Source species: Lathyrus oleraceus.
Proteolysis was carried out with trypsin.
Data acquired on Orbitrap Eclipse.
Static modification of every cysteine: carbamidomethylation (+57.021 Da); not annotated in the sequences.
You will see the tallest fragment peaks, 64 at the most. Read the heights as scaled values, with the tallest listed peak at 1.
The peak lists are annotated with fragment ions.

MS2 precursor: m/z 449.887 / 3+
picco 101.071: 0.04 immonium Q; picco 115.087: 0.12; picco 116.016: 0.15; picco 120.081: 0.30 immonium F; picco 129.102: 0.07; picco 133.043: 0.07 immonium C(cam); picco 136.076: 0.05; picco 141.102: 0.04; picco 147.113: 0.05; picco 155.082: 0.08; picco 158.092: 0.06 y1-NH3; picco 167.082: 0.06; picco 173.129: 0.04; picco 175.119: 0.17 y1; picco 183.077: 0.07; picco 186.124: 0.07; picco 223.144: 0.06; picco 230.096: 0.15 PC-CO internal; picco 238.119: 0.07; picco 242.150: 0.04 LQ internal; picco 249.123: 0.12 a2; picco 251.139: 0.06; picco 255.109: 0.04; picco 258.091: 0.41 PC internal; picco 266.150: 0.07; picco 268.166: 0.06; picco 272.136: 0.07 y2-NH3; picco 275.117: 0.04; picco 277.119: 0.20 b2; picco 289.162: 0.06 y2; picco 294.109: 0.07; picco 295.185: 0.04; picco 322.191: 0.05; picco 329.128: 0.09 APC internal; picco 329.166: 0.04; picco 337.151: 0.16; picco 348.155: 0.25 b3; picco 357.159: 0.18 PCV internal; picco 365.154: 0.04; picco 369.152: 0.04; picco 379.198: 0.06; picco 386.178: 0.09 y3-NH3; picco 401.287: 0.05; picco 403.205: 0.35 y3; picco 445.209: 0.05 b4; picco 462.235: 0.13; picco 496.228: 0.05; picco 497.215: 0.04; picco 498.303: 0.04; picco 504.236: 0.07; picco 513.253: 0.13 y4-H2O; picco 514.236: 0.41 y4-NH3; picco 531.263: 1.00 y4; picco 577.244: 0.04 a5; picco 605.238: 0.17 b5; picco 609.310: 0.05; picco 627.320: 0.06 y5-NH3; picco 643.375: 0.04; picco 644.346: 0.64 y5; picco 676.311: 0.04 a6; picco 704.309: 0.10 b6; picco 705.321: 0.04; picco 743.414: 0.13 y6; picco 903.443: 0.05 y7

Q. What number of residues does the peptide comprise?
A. Number of residues: 11.

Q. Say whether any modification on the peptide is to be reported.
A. Nope.

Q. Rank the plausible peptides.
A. FEAPCVLQNNR
Confidence: 99%
Close rivals: nothing close